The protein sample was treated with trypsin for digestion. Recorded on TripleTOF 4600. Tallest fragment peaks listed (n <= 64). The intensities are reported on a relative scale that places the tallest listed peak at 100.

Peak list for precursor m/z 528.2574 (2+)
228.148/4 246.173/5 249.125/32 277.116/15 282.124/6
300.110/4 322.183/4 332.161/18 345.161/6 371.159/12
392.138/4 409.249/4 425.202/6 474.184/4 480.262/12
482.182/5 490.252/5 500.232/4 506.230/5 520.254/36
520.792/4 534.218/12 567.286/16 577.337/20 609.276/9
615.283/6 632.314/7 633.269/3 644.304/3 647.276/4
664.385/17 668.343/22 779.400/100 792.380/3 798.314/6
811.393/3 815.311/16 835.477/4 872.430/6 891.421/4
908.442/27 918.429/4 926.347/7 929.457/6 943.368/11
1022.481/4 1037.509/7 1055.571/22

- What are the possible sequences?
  {"FEDSPAYVK": "98%"}

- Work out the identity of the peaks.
    249.125 a2
  277.116 b2
  332.161 int PAY
  371.159 int DSPA
  392.138 b3
  409.249 y3
  577.337 y5
  647.276 b6
  779.400 y7
  891.421 y8-NH3
  908.442 y8

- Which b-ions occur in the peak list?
  b2, b3 and b6.